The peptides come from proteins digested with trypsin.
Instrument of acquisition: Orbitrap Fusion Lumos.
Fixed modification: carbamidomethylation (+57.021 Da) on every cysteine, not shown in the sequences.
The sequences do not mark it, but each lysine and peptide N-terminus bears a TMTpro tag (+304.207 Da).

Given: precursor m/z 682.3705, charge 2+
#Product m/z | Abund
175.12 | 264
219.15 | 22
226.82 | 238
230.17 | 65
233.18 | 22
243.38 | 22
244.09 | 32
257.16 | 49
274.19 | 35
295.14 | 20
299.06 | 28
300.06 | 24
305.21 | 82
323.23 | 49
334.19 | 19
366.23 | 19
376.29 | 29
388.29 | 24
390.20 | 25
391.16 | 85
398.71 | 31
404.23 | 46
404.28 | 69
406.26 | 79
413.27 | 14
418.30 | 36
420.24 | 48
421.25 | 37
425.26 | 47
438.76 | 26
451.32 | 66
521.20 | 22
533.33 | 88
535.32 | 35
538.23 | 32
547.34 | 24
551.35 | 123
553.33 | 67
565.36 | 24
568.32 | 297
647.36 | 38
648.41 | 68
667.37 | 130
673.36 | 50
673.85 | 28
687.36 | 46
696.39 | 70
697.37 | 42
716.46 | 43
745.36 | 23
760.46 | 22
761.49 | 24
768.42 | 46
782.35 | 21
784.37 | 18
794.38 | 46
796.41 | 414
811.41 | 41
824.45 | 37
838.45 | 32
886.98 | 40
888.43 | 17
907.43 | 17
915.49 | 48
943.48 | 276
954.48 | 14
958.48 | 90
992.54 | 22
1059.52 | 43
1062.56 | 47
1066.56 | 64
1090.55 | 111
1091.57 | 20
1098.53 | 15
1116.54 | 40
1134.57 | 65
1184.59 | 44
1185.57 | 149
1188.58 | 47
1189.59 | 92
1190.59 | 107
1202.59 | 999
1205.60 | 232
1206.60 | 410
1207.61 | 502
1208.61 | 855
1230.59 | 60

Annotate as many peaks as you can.
175.12 y1 +R; 274.19 y2 +V; 421.25 y3 +F; 568.32 y4 +F; 697.37 y5 +E; 811.41 y6 +N; 958.48 y7 +F; 406.26 b1 +T; 553.33 b2 +F; 667.37 b3 +N; 796.41 b4 +E; 943.48 b5 +F; 1090.55 b6 +F; 257.16 y2-NH3; 404.23 y3-NH3; 794.38 y6-NH3; 535.32 b2-H2O; 768.42 a4; 915.49 a5; 1062.56 a6; 673.36 prec-H2O++; 673.85 prec-NH3++; 391.16 internal FNE; 538.23 internal FNEF; 305.21 cleaved tag

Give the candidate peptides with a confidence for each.
TFNEFFVR
How sure: high, 99%

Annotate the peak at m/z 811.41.
m/z 811.41 = y6; the last 6 residues (NEFFVR), charge 1+.

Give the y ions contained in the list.
y1, y2, y3, y4, y5, y6 and y7.

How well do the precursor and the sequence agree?
That is an error of +0.6 ppm, since the calculated m/z is 682.3701.